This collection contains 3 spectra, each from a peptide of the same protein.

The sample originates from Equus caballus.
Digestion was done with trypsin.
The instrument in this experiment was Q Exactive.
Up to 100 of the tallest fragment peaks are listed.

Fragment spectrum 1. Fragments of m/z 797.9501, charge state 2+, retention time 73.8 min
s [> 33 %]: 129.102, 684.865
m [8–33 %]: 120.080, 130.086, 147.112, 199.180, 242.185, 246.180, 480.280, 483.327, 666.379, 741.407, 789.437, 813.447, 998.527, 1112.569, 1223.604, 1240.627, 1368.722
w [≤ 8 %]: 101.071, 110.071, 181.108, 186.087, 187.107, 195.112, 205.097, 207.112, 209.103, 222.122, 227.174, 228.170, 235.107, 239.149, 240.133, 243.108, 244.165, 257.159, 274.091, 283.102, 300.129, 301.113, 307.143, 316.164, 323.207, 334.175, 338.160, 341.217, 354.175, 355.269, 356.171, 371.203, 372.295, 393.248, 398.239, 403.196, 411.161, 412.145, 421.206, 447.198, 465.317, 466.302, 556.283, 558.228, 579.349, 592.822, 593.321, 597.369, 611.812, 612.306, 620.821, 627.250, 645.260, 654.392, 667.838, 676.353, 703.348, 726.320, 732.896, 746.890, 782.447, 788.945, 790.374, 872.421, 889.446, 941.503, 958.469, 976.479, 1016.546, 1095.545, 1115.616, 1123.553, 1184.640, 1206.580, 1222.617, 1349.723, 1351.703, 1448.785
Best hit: LLKQNGQFSVSFVK (confident)
Marked peaks:
imm(Q) 101.071
imm(F) 120.080
y1-H2O 129.102
y1-NH3 130.086
y1 147.112
internal-GQ 186.087
internal-SV 187.107
a2 199.180
internal-FS-CO 207.112
b2 227.174
y2-H2O 228.170
internal-FS 235.107
internal-LK 242.185
internal-QN 243.108
y2 246.180
internal-KQ 257.159
internal-QNG 300.129
internal-FSV-H2O 316.164
internal-FSV 334.175
b3 355.269
internal-KQN 371.203
y3 393.248
internal-FSVS 421.206
internal-NGQF 447.198
b4-H2O 465.317
b4-NH3 466.302
y4 480.280
b4 483.327
y5 579.349
b11-H2O 2+ 592.822
b11-H2O 2+ iso1 593.321
b5 597.369
y11-H2O 2+ 611.812
y11-NH3 2+ 612.306
y11 2+ 620.821
b6 654.392
y6 666.379
y12-NH3 2+ 676.353
y12 2+ 684.865
y13-NH3 2+ 732.896
y13 2+ 741.407
b7 782.447
precursor-H2O 2+ 788.945
precursor-NH3 2+ 789.437
y7 813.447
y8 941.503
y9 998.527
b9 1016.546
y10-NH3 1095.545
y10 1112.569
b10 1115.616
b11-H2O 1184.640
y11-H2O 1222.617
y11-NH3 1223.604
y11 1240.627
b12 1349.723
y12-NH3 1351.703
y12 1368.722
b13 1448.785

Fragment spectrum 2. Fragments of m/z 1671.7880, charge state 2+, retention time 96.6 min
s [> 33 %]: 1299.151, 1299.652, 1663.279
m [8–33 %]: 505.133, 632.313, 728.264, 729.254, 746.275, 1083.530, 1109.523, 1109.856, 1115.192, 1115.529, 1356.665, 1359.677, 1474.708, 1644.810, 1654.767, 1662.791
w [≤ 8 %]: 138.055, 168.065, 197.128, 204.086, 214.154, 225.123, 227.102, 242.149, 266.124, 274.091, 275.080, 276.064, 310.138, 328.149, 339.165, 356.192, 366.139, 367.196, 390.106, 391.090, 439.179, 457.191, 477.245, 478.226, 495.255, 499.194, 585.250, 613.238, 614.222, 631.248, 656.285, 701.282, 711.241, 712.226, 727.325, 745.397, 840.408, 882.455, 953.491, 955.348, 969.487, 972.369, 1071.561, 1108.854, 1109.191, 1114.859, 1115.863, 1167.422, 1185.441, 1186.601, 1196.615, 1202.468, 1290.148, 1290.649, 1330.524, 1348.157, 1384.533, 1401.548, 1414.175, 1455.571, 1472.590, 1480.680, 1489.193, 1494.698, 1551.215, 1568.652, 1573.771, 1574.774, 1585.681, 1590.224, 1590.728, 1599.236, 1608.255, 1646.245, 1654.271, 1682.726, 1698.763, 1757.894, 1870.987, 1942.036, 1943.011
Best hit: QLNC(cam)DDPETEQAALLAVDYINSHIHQGYK (confident)
Marked peaks:
a2 214.154
b2-NH3 225.123
internal-PE 227.102
b2 242.149
internal-HQ 266.124
internal-NC(cam) 275.080
internal-C(cam)D 276.064
internal-PET-H2O 310.138
internal-PET 328.149
b3-NH3 339.165
b3 356.192
y3 367.196
internal-NC(cam)D 390.106
internal-C(cam)DD 391.090
internal-PETE 457.191
y4-H2O 477.245
y4-NH3 478.226
y4 495.255
b4-NH3 499.194
internal-NC(cam)DD 505.133
internal-PETEQ 585.250
b5-H2O 613.238
b5-NH3 614.222
b5 631.248
y5 632.313
internal-PETEQA 656.285
b6-H2O 728.264
b6-NH3 729.254
y6 745.397
b6 746.275
y7 882.455
b8-NH3 955.348
y8 969.487
b8 972.369
y9 1083.530
b10-NH3 1185.441
y10 1196.615
b10 1202.468
y23-H2O 2+ 1290.148
y23-H2O 2+ iso1 1290.649
y23 2+ 1299.151
y23 2+ iso1 1299.652
b11 1330.524
y24-NH3 2+ 1348.157
y24 2+ 1356.665
y11 1359.677
b12-NH3 1384.533
b12 1401.548
y25 2+ 1414.175
b13-NH3 1455.571
b13 1472.590
y12 1474.708
y27 2+ 1551.215
b14-NH3 1568.652
y13 1573.771
y13 iso1 1574.774
b14 1585.681
b28-NH3 2+ 1590.224
b28-NH3 2+ iso1 1590.728
y28-NH3 2+ 1599.236
y14 1644.810
precursor-H2O 2+ 1662.791
precursor-NH3 2+ 1663.279
b15 1698.763
y15 1757.894
y16 1870.987

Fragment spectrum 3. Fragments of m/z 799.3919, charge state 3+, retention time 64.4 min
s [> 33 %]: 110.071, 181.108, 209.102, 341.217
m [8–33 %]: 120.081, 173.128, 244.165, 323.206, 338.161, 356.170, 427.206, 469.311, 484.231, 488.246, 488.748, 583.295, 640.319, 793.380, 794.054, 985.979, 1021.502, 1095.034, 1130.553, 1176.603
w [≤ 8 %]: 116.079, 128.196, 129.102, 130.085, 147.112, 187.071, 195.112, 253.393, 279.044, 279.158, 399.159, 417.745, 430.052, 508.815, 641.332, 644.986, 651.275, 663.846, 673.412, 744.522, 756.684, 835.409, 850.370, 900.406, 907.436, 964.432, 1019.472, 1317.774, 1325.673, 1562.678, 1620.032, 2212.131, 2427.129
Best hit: HAFAGVGSGESASGEAFHVEKPPK (confident)
Marked peaks:
imm(H) 110.071
imm(F) 120.081
y1-H2O 129.102
y1-NH3 130.085
y1 147.112
a2 181.108
internal-GE 187.071
internal-PP 195.112
b2 209.102
y2 244.165
y3-H2O 323.206
b3-H2O 338.161
y3 341.217
b3 356.170
y7 2+ 417.745
b4 427.206
y4 469.311
b5 484.231
b6 583.295
b7 640.319
precursor-H2O 3+ 793.380
y16 2+ 835.409
b18 2+ 850.370
y18 2+ 907.436
b20 2+ 964.432
b21-H2O 2+ 1019.472
y12 1325.673
b17 1562.678

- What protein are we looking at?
  Alpha-2-HS-glycoprotein (AHSG, A0A5F5Q0V8).

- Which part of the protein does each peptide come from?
  QLNCDDPETEQAALLAVDYINSHIHQGYK (29-57), LLKQNGQFSVSFVK (117-130), HAFAGVGSGESASGEAFHVEKPPK (314-337).

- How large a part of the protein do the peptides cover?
  18%, that is 67 of 363 residues.